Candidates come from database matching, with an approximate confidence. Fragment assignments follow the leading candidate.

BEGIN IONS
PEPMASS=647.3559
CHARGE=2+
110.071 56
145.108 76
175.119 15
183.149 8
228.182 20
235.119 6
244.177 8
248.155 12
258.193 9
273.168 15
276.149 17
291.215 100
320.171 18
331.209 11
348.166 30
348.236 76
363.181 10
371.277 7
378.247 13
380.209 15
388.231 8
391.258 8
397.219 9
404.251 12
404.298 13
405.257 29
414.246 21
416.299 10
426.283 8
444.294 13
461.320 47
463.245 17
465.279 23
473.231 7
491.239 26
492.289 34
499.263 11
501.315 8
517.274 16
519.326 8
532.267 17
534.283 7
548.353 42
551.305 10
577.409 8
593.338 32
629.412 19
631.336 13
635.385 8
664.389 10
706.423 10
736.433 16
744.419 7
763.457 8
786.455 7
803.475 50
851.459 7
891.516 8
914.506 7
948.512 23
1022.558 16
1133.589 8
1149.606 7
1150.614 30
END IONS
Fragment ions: 291.215 (y1), 405.257 (y2), 492.289 (y3), 593.338 (y4), 706.423 (y5), 803.475 (y6), 276.149 (b1), 363.181 (b2), 491.239 (b3), 388.231 (y2-NH3), 914.506 (y7-NH3), 473.231 (b3-H2O), 248.155 (a1), 463.245 (a3), 145.108 (tag ion)
Possible sequences:
- [+144.1021]-MSQPLTSNK[+144.1021] (secure)
Elemental formula: C49[13C]6H96N14[15N]2O17S
Monoisotopic mass: 1292.7002 Da
Intensity explained: 36%
Cleavages seen: 8 of 8
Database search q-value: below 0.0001
Protein: SPATA31 subfamily H member 1 (Spata31h1, A0A1W2P6U8)
Protein positions: 246-254
Species: Mus musculus
Precursor neutral mass: 1292.697 Da
Order not shown by the fragments: none

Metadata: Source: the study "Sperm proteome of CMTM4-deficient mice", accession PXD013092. Material from Mus musculus was analysed. Sample conditions: material: sperm; itraq mix: Cmtm4 knockout and wild type. Peptides were produced with trypsin as the protease. Recorded on Q Exactive.